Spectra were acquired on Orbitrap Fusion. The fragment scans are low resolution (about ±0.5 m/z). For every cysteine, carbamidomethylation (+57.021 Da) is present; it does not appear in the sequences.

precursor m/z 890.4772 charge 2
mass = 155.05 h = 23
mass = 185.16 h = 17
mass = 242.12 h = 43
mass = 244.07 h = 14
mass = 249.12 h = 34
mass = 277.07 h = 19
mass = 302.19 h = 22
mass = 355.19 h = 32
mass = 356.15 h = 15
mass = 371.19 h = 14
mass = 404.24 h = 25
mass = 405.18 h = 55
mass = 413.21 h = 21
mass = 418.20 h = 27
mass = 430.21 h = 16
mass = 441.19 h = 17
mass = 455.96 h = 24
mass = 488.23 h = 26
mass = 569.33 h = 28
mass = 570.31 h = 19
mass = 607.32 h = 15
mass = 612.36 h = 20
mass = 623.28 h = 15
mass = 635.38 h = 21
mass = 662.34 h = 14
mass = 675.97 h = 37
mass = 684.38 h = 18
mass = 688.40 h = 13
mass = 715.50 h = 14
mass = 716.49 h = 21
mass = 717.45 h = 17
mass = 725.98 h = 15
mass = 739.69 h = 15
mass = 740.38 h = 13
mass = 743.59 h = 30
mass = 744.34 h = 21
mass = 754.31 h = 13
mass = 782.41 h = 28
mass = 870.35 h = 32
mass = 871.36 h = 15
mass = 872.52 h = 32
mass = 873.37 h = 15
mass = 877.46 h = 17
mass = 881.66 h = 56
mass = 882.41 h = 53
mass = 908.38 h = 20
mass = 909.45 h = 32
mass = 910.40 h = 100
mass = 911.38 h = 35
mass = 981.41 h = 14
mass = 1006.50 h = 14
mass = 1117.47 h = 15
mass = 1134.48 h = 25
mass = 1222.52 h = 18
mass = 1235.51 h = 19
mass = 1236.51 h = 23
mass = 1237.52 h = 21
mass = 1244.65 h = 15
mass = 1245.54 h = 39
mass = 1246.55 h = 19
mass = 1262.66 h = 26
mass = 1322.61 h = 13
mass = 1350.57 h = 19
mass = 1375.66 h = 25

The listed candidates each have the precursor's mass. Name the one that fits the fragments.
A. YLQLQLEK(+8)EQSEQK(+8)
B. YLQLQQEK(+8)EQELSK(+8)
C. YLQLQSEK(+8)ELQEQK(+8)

B.

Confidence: 0.99
What each peak is: 881.66 precursor-H2O^2; 405.18 b(3); 882.41 precursor-NH3^2; 242.12 y(2); 1245.54 y(10)-NH3; 249.12 a(2); 355.19 y(3); 1262.66 y(10); 1375.66 y(11); 1134.48 y(9); 155.05 y(1); 612.36 y(5); 277.07 b(2); 1246.55 y(10)-NH3 isotope; 877.46 y(7); 1244.65 y(10)-H2O; 1006.50 y(8); 688.40 y(11)^2